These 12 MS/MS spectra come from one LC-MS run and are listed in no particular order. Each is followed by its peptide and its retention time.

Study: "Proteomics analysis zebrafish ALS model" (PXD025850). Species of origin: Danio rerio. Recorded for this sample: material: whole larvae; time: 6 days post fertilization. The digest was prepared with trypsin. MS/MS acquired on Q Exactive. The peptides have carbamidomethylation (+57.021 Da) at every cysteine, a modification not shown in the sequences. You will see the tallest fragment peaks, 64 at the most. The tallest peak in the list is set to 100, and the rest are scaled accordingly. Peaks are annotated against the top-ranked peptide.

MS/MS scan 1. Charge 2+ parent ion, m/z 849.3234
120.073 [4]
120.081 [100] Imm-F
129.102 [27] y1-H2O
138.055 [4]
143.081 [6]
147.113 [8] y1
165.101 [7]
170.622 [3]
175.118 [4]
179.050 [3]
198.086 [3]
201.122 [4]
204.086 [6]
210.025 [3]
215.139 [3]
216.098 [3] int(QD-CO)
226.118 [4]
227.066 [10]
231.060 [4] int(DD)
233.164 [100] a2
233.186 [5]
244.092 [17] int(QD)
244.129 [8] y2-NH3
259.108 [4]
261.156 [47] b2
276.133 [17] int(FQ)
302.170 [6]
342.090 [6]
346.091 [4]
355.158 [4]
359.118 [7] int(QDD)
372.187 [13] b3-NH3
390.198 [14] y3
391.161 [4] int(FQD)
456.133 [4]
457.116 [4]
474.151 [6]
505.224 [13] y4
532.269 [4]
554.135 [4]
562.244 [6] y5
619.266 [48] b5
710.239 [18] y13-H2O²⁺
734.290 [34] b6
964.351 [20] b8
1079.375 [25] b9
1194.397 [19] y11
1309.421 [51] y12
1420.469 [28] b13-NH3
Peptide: LFQDDDDDDGGDENK - near certain, 99%
Recorded at 46.1 min

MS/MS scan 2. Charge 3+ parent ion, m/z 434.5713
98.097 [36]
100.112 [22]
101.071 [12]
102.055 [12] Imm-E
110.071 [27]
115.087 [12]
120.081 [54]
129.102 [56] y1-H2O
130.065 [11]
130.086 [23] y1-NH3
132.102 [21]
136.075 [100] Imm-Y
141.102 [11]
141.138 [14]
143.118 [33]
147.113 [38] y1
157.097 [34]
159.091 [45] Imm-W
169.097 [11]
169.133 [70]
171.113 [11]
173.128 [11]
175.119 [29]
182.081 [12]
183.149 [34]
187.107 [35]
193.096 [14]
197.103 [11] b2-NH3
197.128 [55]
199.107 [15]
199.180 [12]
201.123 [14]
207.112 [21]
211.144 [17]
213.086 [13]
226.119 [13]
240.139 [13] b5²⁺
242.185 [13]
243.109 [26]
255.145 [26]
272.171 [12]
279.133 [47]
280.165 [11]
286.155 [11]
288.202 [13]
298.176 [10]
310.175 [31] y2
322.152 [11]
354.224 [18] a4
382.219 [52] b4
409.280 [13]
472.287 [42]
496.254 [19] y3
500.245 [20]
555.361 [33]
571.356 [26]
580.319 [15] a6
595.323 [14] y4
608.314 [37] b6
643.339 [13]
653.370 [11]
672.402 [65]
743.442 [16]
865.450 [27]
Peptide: GRPAPEVVWYK - near certain, 99%
Recorded at 67.3 min

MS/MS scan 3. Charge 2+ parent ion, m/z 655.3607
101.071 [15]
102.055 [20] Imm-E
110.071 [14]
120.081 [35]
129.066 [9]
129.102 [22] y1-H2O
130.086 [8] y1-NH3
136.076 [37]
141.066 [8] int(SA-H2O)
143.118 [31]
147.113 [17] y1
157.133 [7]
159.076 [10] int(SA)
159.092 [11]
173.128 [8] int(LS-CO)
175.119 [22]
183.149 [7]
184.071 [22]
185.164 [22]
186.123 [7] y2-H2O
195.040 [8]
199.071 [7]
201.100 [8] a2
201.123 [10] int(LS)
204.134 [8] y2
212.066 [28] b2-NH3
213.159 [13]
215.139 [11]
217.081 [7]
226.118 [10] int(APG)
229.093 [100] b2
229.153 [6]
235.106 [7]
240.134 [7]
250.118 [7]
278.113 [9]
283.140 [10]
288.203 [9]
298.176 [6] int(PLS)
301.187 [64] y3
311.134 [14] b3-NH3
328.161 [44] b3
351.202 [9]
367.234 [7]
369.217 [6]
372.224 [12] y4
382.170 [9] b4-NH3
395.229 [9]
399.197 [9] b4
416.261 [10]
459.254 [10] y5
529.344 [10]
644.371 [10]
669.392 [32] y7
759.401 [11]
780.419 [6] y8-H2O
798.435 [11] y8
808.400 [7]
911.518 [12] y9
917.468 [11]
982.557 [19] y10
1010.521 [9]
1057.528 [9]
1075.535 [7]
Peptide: NNVAIEPLSAPGK - near certain, 99%
Recorded at 65.5 min

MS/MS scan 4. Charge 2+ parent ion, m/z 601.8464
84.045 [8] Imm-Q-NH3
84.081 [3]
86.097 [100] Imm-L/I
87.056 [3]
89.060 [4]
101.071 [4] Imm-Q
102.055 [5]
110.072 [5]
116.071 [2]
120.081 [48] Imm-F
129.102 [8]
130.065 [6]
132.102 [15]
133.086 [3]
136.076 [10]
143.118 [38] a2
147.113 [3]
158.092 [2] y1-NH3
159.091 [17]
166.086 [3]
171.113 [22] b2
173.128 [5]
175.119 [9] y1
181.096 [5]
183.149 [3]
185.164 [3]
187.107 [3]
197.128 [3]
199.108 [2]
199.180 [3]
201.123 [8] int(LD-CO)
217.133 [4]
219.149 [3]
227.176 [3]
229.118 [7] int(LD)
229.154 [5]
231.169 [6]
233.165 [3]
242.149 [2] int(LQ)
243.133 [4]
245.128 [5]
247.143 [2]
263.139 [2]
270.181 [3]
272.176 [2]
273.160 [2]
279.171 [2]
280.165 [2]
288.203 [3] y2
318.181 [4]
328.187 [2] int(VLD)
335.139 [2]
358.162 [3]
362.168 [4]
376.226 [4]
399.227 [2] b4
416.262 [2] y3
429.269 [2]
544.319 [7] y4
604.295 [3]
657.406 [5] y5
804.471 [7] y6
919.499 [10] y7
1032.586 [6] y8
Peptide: AVLDFLQQLR - near certain, 99%
Recorded at 108.7 min

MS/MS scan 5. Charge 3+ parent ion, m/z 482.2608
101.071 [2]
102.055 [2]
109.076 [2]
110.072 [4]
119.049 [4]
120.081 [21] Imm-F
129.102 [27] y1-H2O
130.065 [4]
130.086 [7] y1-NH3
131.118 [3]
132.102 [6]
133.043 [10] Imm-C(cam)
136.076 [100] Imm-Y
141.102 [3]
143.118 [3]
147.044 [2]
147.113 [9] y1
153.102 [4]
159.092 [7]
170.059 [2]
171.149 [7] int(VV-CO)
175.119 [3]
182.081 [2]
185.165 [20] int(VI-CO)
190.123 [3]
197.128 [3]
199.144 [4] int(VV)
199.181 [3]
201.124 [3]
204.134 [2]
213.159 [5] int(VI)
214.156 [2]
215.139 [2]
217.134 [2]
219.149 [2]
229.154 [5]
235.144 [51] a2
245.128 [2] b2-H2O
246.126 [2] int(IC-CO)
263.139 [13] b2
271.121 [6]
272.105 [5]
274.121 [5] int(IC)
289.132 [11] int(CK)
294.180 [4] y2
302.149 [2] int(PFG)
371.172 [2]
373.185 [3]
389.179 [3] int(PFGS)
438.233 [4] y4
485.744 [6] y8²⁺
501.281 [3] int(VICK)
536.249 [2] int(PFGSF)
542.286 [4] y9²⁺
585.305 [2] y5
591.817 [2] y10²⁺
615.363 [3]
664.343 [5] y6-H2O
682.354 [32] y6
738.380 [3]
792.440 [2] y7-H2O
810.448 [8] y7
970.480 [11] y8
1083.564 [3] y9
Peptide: YVVICKPFGSFK - near certain, 99%
Recorded at 80.9 min

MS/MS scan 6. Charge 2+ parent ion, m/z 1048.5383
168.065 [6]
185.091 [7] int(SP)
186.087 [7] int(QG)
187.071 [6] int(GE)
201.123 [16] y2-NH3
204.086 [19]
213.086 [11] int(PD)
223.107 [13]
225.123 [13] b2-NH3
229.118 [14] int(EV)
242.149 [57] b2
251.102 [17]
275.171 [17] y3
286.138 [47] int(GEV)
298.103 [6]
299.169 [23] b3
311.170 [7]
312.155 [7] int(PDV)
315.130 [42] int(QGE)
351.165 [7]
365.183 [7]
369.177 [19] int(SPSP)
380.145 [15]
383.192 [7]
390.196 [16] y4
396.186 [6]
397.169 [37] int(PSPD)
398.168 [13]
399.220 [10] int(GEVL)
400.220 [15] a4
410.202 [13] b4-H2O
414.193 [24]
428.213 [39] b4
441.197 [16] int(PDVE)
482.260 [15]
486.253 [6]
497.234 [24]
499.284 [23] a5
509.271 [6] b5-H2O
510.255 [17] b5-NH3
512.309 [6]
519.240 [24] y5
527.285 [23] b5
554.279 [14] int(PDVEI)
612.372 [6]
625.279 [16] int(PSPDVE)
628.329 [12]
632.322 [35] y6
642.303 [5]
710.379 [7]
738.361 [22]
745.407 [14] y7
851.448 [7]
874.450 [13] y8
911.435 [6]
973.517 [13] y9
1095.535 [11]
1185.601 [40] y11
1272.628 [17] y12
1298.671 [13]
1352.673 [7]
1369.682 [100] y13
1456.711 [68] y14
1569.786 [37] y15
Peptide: LQGEVLSPSPDVEIIEDGAK - near certain, 99%
Recorded at 91.1 min

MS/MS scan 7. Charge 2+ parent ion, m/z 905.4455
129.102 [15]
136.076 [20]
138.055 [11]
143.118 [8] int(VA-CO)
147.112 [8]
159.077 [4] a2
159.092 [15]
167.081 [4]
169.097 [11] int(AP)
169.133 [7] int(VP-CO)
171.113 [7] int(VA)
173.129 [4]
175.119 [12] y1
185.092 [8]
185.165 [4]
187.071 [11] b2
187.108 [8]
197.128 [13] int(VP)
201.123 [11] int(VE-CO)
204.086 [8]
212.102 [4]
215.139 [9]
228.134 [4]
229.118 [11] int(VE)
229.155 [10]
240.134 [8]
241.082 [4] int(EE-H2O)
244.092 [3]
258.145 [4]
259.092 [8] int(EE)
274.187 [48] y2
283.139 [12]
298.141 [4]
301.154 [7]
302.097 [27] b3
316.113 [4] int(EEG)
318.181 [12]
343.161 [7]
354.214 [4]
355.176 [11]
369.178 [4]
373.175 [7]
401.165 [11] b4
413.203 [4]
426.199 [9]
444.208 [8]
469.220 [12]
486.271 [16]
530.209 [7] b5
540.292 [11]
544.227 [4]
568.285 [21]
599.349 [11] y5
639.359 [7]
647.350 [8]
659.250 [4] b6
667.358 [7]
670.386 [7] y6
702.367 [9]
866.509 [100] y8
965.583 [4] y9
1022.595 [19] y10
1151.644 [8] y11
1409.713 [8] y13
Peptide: DADVEEEGVPVAPLDVR - near certain, 99%
Recorded at 82.7 min

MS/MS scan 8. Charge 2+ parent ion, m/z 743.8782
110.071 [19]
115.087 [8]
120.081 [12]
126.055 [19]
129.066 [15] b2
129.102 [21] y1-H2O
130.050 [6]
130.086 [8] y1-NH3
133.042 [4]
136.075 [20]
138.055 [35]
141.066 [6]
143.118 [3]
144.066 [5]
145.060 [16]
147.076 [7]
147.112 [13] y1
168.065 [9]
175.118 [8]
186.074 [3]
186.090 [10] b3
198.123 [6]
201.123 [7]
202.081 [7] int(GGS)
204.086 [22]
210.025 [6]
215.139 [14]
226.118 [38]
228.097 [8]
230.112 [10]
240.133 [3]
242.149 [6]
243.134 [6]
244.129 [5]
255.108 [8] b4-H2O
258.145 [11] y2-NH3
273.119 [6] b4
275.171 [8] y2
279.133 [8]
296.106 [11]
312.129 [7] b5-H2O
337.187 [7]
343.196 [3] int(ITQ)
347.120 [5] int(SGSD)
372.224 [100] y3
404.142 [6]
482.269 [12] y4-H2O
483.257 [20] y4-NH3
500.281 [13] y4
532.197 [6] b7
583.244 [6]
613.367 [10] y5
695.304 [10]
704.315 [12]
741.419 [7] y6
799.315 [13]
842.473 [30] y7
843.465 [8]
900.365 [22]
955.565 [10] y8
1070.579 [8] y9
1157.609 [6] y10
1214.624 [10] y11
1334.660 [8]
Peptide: AGGSGSDITQIQPQK - near certain, 99%
Recorded at 51.4 min

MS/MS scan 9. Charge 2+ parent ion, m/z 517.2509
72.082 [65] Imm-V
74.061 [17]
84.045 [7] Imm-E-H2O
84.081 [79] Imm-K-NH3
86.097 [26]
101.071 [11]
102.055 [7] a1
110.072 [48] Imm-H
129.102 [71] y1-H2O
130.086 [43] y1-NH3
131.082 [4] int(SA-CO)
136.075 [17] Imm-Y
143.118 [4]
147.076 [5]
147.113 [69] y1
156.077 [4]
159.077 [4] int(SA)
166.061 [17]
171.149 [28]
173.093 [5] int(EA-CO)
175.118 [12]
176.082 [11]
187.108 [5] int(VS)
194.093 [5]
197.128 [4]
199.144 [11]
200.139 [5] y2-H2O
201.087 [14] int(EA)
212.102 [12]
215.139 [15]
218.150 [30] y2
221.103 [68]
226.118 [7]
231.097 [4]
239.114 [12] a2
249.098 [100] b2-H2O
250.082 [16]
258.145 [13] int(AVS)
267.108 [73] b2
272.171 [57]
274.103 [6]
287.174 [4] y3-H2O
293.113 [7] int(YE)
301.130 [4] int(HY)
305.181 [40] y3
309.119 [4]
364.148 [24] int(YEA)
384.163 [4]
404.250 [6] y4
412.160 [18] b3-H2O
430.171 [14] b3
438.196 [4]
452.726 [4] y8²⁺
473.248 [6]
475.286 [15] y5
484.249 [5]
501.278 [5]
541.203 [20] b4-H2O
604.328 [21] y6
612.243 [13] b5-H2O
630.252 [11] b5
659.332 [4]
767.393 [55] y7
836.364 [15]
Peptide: EHYEAVSAK - near certain, 99%
Recorded at 26.8 min

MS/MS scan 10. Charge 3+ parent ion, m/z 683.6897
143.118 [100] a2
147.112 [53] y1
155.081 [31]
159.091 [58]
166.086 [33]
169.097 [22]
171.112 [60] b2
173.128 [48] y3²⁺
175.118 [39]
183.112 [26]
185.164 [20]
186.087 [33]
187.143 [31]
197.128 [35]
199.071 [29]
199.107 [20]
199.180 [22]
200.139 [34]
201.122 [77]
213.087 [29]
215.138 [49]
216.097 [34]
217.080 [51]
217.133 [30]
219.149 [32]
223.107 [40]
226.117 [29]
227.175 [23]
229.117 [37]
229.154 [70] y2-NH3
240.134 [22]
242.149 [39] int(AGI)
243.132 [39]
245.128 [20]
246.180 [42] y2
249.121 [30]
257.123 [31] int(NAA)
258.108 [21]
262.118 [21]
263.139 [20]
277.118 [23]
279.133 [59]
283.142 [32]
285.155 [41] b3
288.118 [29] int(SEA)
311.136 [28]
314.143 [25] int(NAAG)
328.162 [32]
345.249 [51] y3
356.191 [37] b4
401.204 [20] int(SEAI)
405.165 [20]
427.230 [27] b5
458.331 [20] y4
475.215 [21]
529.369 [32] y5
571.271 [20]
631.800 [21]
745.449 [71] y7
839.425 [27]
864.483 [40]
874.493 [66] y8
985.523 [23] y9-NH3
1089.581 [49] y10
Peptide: AVNAAGISEFSQESEAIVVK - near certain, 99%
Recorded at 93.6 min

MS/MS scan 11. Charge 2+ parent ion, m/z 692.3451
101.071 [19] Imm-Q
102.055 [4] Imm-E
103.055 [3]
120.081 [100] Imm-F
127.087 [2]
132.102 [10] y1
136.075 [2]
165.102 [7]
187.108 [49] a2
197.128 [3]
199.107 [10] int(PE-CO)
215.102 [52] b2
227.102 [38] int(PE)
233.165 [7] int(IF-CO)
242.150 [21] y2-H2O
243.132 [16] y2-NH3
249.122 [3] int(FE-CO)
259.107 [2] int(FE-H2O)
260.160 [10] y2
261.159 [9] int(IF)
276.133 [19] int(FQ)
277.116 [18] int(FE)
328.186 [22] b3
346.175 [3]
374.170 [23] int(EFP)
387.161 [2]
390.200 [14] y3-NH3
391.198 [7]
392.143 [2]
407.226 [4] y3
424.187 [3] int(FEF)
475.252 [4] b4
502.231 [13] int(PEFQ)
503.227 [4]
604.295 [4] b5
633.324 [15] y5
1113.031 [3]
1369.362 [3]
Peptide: DVIFEFPEFQL - near certain, 99%
Recorded at 135.0 min

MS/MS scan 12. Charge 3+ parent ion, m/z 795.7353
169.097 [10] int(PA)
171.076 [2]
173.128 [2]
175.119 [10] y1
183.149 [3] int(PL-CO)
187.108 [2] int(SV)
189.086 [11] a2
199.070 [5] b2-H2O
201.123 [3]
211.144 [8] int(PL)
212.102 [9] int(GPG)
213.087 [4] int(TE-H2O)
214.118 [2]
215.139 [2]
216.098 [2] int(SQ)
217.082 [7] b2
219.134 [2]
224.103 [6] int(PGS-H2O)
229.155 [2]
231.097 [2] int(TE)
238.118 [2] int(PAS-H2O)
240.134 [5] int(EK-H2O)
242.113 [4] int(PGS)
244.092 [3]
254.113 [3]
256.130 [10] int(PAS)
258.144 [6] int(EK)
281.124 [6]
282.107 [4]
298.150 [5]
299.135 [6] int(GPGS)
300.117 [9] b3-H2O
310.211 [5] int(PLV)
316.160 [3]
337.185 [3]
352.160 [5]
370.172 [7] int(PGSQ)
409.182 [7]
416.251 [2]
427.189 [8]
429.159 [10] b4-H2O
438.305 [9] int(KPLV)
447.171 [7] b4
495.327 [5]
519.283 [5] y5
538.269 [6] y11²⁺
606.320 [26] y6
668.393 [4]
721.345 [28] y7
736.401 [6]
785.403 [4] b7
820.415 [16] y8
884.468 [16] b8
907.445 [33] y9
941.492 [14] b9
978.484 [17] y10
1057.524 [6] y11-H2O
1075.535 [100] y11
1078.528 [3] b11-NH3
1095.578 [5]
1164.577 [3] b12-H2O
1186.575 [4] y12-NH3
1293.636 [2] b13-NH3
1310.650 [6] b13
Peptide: DTTEKPLVGPGSQPASVDSSSAVR - near certain, 99%
Recorded at 62.6 min